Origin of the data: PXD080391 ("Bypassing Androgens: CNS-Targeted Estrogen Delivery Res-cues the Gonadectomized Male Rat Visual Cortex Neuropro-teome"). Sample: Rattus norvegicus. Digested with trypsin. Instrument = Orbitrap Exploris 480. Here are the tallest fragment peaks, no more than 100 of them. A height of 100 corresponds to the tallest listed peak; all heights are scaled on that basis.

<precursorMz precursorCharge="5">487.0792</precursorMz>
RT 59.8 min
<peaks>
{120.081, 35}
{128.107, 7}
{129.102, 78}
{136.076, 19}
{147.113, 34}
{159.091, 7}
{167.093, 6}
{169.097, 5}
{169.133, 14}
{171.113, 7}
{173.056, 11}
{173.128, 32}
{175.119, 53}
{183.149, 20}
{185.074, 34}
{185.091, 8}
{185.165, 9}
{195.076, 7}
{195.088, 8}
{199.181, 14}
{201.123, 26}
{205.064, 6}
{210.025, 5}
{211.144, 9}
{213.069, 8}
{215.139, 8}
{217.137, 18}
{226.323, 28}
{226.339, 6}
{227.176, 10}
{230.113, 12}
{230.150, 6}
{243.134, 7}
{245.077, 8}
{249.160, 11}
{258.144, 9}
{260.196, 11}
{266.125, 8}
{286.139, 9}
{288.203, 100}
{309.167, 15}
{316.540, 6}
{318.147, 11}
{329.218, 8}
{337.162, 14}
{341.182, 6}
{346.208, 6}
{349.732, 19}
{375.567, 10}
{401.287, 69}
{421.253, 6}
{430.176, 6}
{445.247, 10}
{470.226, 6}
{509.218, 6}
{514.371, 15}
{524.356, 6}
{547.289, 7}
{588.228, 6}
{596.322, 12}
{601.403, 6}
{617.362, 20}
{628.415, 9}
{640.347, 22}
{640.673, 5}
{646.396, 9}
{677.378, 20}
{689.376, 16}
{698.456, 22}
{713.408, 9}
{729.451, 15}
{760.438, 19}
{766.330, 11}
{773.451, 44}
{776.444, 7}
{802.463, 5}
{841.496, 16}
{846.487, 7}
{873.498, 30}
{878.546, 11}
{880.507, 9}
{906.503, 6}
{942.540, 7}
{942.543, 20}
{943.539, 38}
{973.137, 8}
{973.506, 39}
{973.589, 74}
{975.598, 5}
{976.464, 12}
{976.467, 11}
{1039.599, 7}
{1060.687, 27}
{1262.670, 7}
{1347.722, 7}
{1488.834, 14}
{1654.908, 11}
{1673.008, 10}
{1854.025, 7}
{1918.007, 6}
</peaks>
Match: M[Oxidation]GLKGPLKTPIAAGHPSMNLLLR (99%)
PTMs: oxidation on M1
Molecular formula: C108H187N31O28S2
Mass error: -0.3 ppm
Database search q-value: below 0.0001
Species: Rattus norvegicus
Precursor neutral mass: 2430.360 Da
Order not shown by the fragments: M1-G2, K4-L7, A12-H15, S17-M18
Fragment assignments: 175.12 (y1); 205.06 (b2); 266.13 (internal AGH); 288.20 (y2); 318.15 (b3); 337.16 (internal AAGH); 401.29 (y3); 421.25 (b8++); 430.18 (internal PSMN); 514.37 (y4); 596.32 (y11-NH3++); 628.42 (y5); 640.35 (y12++); 713.41 (b7); 841.50 (b8); 846.49 (y7); 878.55 (b9-CH4SO); 942.54 (b9); 943.54 (y8); 975.60 (b10-CH4SO); 1039.60 (b10); 1262.67 (y12-NH3); 1488.83 (b15); 1654.91 (b17-H2O); 1918.01 (b19)